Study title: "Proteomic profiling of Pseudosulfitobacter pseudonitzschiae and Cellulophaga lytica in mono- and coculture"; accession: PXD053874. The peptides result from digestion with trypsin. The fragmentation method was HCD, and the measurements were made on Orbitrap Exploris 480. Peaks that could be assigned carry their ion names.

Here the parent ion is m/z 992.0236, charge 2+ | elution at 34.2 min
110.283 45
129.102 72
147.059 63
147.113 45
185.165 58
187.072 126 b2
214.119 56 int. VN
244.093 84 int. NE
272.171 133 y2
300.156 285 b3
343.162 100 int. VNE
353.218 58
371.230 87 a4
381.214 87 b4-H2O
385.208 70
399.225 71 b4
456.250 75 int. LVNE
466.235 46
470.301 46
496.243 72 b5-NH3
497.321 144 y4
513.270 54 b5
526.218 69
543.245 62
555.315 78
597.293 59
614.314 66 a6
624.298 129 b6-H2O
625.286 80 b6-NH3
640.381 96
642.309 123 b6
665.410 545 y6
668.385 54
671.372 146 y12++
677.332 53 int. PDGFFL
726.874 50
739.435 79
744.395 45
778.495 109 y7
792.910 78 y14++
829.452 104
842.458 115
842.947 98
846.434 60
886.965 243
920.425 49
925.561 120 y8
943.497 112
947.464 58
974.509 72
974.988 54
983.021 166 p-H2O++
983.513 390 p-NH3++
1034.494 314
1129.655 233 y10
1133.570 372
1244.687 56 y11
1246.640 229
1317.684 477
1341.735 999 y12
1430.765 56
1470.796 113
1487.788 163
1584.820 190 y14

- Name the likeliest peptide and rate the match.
  1) EGLVNEPDGFFLPAPKPR | confident
Another precursor seems to contribute: VLNGLGIAIVSTSHGVMTSK (2+, m/z 992.55): y1 147.113, y4 466.235, y9 947.464, y10 1034.494, y11 1133.570, y13 1317.684, y14 1430.765, y15 1487.788